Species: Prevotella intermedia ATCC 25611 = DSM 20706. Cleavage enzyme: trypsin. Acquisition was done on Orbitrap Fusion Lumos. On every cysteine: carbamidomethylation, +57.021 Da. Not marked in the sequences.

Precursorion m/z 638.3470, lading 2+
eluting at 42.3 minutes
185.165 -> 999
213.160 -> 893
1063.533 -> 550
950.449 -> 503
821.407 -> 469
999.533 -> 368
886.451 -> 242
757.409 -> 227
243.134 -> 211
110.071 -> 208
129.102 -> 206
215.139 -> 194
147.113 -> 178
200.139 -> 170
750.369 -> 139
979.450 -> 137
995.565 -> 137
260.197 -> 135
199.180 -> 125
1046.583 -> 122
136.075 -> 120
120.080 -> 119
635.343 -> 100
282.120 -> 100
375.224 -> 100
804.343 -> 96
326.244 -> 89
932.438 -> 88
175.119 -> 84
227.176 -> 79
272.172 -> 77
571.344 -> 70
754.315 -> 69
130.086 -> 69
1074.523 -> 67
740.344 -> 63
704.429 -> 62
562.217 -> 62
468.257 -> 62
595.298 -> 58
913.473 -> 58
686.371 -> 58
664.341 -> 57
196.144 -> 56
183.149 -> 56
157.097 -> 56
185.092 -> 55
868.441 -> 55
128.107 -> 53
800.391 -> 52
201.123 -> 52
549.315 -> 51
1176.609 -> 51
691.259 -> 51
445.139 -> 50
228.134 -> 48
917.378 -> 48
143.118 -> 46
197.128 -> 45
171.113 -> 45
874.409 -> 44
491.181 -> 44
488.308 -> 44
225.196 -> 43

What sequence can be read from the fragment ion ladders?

Precursor m/z 638.3470 at 2+ works out to 1274.679 Da neutral mass.

y series, read from the C-terminus, starting from water plus a proton (19.018):
y1 147.113: +128.095 = K
y2 260.197: +113.084 = L/I
y3 375.224: +115.027 = D
y4 488.308: +113.084 = L/I
y5 635.343: +147.035 = M(+15.99)
y6 750.369: +115.026 = D
y7 821.407: +71.038 = A
y8 950.449: +129.042 = E
y9 1063.533: +113.084 = L/I
y10 1176.609: +113.076 = L/I
Beyond the last y ion, up to the whole peptide (MH+): 99.08 = V

b ions: N-terminus first, starting mass one proton (1.007):
b2 213.160: +212.153 = a gap that could be L/I + V
b3 326.244: +113.084 = L/I

Peptide match VLLEADM[Oxidation]LDLK; calc. mass 1274.679 Da. Telling L from I takes more than these masses.

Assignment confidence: confident
Fragment ions: 129.10 y1-H2O, 130.09 y1-NH3, 147.11 y1, 185.17 a2, 199.18 internal LL-CO, 213.16 b2, 215.14 internal LE-CO, 227.18 internal LL, 243.13 internal LE, 260.20 y2, 326.24 b3, 375.22 y3, 488.31 y4, 491.18 internal DM[Oxidation]LD, 571.34 y5-CH4SO, 635.34 y5, 686.37 y6-CH4SO, 750.37 y6, 757.41 y7-CH4SO, 821.41 y7, 886.45 y8-CH4SO, 932.44 y8-H2O, 950.45 y8, 999.53 y9-CH4SO, 1063.53 y9, 1176.61 y10